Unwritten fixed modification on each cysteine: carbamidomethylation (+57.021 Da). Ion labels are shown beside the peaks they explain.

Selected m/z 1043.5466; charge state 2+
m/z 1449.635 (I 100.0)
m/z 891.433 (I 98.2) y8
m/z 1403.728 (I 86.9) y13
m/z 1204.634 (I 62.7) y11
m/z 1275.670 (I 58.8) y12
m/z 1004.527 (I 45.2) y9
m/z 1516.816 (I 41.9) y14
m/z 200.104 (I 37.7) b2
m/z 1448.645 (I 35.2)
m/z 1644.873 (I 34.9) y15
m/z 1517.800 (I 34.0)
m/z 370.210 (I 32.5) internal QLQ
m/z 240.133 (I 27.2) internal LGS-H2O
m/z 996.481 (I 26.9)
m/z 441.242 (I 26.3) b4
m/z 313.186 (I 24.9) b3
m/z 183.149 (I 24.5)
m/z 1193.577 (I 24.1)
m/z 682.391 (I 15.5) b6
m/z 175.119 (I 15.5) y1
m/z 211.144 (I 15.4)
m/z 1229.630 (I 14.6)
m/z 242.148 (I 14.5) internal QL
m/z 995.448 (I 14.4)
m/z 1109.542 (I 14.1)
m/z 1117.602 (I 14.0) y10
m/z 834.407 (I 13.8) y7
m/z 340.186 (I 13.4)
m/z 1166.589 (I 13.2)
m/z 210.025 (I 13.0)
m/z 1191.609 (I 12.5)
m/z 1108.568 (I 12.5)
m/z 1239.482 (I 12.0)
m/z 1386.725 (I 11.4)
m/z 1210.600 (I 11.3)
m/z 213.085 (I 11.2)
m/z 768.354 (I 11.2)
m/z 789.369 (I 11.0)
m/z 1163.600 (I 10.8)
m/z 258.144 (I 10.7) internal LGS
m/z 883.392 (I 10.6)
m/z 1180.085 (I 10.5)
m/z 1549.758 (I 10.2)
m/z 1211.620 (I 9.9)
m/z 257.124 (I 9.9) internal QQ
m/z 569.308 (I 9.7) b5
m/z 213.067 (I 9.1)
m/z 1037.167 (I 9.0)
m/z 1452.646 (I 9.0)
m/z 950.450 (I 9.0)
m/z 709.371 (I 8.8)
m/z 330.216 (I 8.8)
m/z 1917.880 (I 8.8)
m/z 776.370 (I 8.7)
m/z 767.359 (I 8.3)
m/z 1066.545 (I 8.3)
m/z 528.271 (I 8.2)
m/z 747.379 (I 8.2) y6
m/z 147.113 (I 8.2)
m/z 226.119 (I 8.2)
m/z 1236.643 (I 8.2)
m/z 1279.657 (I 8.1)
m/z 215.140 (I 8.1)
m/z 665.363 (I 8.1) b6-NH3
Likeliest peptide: AQLQQIQASLLGSMEQALR with an M+1 precursor
Certainty: 90%
Calculated monoisotopic mass: 2084.1048 Da
Intensity explained: 53%
From protein: Hexokinase-3 (HK3, P52790)
Protein positions: 45-63
Protein's organism: Homo sapiens

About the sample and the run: The sample was sourced from Homo sapiens. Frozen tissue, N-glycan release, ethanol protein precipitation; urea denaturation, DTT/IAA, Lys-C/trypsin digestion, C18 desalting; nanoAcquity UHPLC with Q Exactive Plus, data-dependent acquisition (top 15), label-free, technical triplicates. Sample details: material: lung tissue; clinical group: lung adenocarcinoma tumor; method: nanoLC-MS/MS, Q Exactive Plus, data-dependent, label-free. Enzyme used for proteolysis: trypsin. How were the ions fragmented? By HCD.